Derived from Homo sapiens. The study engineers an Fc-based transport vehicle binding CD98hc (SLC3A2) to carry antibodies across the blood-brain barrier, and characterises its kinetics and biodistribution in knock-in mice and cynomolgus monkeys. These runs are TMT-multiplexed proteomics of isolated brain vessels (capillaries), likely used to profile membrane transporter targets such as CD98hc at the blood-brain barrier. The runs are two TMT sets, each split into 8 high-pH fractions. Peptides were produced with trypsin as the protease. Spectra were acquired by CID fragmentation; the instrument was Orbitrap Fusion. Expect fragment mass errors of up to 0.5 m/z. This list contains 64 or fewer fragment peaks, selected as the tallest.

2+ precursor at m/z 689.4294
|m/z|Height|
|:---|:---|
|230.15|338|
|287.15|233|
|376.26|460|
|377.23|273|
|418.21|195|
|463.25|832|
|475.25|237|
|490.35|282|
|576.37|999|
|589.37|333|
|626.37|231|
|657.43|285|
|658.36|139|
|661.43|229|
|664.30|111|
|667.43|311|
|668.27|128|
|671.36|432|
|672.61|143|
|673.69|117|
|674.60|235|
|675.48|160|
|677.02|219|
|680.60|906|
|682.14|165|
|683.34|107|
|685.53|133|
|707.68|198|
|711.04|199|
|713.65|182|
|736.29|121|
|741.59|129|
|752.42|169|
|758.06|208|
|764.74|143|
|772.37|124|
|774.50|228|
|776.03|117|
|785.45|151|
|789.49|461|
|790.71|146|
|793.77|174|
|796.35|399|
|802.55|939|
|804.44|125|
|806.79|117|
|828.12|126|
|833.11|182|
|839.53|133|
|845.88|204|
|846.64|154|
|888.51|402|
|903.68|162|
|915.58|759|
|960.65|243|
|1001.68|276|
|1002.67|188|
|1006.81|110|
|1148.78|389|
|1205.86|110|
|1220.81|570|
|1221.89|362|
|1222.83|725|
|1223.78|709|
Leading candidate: [TMT6plex]-GMGTLLISK[TMT6plex]
Assignment confidence: 50%
Competing matches: [TMT6plex]-GMGTLLLSK[TMT6plex], probability 50%
Ions assigned, taking the likeliest candidate:
- 287.15: b1
- 376.26: y1
- 418.21: b2
- 463.25: y2
- 475.25: b3
- 576.37: y3
- 661.43: a5
- 671.36: b5-H2O
- 680.60: precursor-H2O++
- 774.50: a6
- 802.55: y5
- 903.68: y6
- 915.58: b7
- 960.65: y7